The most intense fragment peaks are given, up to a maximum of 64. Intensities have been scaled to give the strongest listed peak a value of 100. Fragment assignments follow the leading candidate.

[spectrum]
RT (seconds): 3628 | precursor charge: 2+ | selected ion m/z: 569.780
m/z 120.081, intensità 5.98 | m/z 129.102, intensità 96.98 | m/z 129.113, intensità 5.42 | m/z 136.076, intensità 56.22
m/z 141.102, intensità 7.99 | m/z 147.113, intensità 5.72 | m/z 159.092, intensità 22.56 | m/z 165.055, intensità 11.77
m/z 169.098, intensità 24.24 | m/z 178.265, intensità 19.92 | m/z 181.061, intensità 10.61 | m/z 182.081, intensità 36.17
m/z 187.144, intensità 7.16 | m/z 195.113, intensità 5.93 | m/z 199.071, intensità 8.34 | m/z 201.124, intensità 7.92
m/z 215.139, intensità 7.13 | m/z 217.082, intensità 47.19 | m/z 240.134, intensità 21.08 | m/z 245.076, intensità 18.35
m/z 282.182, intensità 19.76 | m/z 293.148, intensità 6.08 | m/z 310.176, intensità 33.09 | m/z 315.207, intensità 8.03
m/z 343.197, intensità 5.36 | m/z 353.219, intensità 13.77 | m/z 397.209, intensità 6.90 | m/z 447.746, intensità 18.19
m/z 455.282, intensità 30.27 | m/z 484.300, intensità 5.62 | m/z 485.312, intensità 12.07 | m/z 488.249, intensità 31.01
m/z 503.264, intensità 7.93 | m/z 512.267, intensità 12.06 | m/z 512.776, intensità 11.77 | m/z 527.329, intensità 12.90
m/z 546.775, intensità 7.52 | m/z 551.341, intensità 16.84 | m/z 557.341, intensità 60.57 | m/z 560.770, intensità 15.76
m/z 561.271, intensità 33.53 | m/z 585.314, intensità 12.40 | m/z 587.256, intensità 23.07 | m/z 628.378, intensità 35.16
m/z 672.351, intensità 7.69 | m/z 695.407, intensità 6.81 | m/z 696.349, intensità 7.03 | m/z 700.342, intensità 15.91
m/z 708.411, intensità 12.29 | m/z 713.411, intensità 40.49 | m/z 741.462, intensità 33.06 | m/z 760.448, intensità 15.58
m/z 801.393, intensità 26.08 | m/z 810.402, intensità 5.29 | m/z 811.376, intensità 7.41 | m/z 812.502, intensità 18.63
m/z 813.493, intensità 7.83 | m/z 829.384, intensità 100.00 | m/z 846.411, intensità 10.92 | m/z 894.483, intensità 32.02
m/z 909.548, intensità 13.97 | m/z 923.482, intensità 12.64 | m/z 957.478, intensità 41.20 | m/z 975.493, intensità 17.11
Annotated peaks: y1 +Y at 182.081; y2 +K at 310.176; y5 +RLE at 708.411; y6 +W at 894.483; y6^2 at 447.746; y7^2 +E at 512.267; b2 +DE at 245.076; b4 +WR at 587.256; b5 +L at 700.342; b6 +E at 829.384; b7 +K at 957.478; y2-17 at 293.148; y7-18^2 at 503.264; b6-18 at 811.376; a2 at 217.082; a5 at 672.351; a6 at 801.393; parent-18^2 at 560.770; parent-17^2 at 561.271; int(RLEK) at 527.329; int(EWRL) at 585.314; imm(R) at 129.113; imm(Y) at 136.076; imm(W) at 159.092
Call: DEWRLEKY
Reliability: 99%
Mods: none; Elemental formula: C52H75N13O16; Calculated monoisotopic mass: 1137.5455 Da; Share of listed intensity explained: 46%; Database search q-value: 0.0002; Protein: Vesicle transport protein USE1 (USE1, Q9NZ43); Residues: 28-35; Species: Homo sapiens; Precursor neutral mass: 1137.545 Da; Order not shown by the fragments: none

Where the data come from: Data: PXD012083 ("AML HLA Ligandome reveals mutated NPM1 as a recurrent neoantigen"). Taxon: Homo sapiens. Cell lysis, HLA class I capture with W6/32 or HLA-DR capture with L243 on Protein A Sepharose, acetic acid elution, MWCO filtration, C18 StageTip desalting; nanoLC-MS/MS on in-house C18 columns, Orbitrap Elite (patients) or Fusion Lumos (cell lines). Recorded for this sample: clinical group: acute myeloid leukemia; extract: HLA-bound peptides (immunoprecipitation). These are peptides measured without any protease digest. Spectra were acquired by HCD fragmentation.